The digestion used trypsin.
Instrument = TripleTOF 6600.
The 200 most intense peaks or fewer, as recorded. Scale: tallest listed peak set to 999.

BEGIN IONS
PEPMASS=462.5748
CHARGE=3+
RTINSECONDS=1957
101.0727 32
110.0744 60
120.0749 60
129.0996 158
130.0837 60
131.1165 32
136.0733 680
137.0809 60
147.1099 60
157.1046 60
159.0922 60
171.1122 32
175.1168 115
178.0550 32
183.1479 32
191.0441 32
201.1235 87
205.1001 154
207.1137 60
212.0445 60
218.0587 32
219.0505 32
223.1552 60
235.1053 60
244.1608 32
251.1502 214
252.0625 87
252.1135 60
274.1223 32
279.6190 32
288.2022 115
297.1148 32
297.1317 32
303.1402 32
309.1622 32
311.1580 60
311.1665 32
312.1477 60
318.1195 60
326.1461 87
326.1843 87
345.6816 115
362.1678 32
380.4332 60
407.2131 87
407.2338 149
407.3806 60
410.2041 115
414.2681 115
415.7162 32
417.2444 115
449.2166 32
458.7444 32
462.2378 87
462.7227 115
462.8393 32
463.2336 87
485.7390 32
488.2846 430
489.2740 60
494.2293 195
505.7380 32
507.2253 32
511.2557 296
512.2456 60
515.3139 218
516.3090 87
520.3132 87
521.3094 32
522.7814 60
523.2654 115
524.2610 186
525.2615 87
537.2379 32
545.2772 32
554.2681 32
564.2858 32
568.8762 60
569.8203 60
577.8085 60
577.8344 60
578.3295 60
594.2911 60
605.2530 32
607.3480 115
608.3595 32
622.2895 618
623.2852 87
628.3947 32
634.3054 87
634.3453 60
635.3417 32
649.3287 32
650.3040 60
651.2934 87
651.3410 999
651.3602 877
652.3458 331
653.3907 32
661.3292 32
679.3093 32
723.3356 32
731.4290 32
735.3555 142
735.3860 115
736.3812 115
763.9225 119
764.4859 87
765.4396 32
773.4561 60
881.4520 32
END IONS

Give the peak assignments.
651.34 [y5] | 136.07 [imm. Y] | 622.29 [b5] | 488.28 [y4] | 652.35 [y5 13C] | 251.15 [b2] | 494.23 [b4] | 175.12 [y1] | 288.20 [y2] | 417.24 [y3] | 735.39 [b6] | 326.18 [y5 2+] | 623.29 [b5 13C] | 634.31 [y5-NH3] | 110.07 [a1] | 157.10 [y1-H2O] | 223.16 [a2] | 594.29 [a5] | 101.07 [imm. Q] | 303.14 [b5-NH3 2+] | 362.17 [b3-H2O] | 605.25 [b5-NH3]

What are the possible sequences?
- HLENQIYAEIR - 0.90

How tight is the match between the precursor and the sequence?
Error -5.3 ppm vs. calculated m/z 462.5772.

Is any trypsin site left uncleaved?
No.

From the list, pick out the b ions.
b2, b4, b5 and b6.

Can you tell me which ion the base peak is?
The peak at m/z 651.3410 comes from y5, that is, the last 5 residues (YAEIR), charge 1+.